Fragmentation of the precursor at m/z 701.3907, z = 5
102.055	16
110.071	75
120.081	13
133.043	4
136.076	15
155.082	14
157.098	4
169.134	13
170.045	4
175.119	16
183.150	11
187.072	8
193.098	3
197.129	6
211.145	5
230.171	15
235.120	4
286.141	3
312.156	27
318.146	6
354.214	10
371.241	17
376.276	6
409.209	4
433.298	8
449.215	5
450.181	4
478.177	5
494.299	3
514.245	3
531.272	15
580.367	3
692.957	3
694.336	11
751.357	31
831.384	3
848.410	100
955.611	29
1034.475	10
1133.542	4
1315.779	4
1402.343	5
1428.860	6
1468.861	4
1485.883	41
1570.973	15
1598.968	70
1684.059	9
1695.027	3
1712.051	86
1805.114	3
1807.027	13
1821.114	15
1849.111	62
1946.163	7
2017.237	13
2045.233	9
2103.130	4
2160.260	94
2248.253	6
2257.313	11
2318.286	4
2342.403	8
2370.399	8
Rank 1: (+229.16)-RK(+229.16)PDGTTTLGLLHPVDPIVGEPGYC(+57.02)PVR [99%]
Modifications: a TMT 6/10/11-plex tag on the N-terminus, a TMT 6/10/11-plex tag on K2 and carbamidomethylation on C25 | Molecular formula: C151[13C]8H258N40[15N]2O44S | Calculated monoisotopic mass: 3501.9172 Da | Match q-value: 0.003 | Source protein: Bromodomain-containing protein 7 (BRD7, Q9NPI1) | Precursor neutral mass: 3501.917 Da
What each peak is: 848.410 -> y7, 2160.260 -> b16, 1712.051 -> b12, 110.071 -> imm(H), 1598.968 -> b11, 1849.111 -> b13, 1485.883 -> b10, 751.357 -> y6, 955.611 -> b4, 312.156 -> internal PVD, 371.241 -> y3, 102.055 -> imm(E), 175.119 -> y1, 1821.114 -> a13, 1570.973 -> a11, 531.272 -> y4, 136.076 -> imm(Y), 230.171 -> cleaved tag, 155.082 -> internal PG, 2017.237 -> a15, 169.134 -> internal PV-CO, 2257.313 -> b17, 183.150 -> internal PI-CO, 694.336 -> y5, 1034.475 -> y9, 354.214 -> y3-NH3, 1684.059 -> a12, 2045.233 -> b15, 2370.399 -> b18, 2342.403 -> a18, 187.072 -> internal GE, 1946.163 -> b14, 318.146 -> internal PGY, 197.129 -> internal PV, 1428.860 -> b9, 478.177 -> internal PGYC(+57.02), 449.215 -> internal HPVD, 211.145 -> internal PI, 157.098 -> internal VG, 409.209 -> internal PVDP, 235.120 -> internal HP, 1133.542 -> y10, 1315.779 -> b8, 133.043 -> imm(C(cam)), 1468.861 -> b10-NH3, 514.245 -> y4-NH3, 1695.027 -> b12-NH3, 831.384 -> y7-NH3, 286.141 -> internal VGE

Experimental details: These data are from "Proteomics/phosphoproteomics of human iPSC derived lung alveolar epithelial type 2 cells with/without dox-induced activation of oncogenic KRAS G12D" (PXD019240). The sample originates from Homo sapiens. Sample details: strain: iPSC line with NKX2-1 GFP and SFTPC tdTomato reporters; material: iPSC-derived alveolar epithelial type 2 cells; genotype: doxycycline-inducible KRAS G12D in AAVS1; extract: whole proteome; tmt mix: doxycycline vs vehicle. Digestion was done with trypsin. The peptides were measured on Q Exactive HF-X. Processing: isotope clusters collapsed and converted to charge 1; other peaks left as measured.